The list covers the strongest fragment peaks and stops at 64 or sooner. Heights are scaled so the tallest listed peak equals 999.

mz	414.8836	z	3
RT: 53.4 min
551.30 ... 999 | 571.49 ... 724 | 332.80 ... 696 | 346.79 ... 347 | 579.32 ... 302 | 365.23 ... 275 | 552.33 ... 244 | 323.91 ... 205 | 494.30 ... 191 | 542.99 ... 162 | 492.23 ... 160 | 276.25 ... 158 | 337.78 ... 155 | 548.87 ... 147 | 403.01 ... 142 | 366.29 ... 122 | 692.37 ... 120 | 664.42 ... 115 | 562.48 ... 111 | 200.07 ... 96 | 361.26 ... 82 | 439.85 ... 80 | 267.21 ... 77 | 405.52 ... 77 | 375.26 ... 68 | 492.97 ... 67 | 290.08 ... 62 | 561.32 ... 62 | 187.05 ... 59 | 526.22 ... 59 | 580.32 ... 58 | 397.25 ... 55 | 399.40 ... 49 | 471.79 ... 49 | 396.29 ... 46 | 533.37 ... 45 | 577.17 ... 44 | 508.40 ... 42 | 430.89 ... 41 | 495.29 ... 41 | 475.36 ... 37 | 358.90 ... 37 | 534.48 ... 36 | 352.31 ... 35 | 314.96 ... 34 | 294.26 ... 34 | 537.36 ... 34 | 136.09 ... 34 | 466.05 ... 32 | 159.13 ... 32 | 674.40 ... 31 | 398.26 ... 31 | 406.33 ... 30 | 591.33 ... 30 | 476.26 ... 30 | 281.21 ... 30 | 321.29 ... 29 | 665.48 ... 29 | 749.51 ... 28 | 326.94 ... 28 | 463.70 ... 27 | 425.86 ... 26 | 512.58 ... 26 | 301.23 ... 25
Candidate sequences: {"TGKYELGEAFK": "99%"}
PTMs: none; Precursor error: -0.2 ppm; Bond coverage: 9 of 10; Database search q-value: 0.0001; Precursor neutral mass: 1241.629 Da; Order not shown by the fragments: K3-Y4
Interpreted peaks: {"294.26": "y2", "365.23": "y3", "494.30": "y4", "551.30": "y5", "664.42": "y6", "332.80": "y6++", "397.25": "y7++", "542.99": "y9++", "571.49": "y10++", "159.13": "b2", "579.32": "b5", "692.37": "b6", "346.79": "b6++", "749.51": "b7", "439.85": "b8++", "475.36": "b9++", "548.87": "b10++", "323.91": "y6-H2O++", "562.48": "y10-H2O++", "561.32": "b5-H2O", "674.40": "b6-H2O", "337.78": "b6-H2O++", "276.25": "y5++ or y2-H2O", "136.09": "immonium Y", "495.29": "y4 iso1", "552.33": "y5 iso1", "580.32": "b5 iso1", "665.48": "y6 iso1"}

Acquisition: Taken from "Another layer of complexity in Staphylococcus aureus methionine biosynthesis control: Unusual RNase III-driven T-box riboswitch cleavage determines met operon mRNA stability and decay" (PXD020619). Source species: Staphylococcus aureus subsp. aureus str. Newman. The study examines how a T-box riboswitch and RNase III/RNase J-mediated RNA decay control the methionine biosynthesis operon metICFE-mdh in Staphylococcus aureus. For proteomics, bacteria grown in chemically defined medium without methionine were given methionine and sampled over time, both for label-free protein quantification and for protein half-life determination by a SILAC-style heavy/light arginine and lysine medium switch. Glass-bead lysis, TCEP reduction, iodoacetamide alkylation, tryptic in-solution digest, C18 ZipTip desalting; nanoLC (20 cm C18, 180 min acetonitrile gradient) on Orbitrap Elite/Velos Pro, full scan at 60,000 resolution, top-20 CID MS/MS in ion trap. The proteins had been digested by trypsin. Peptides were fragmented with CID. Expect fragment mass errors of up to 0.5 m/z.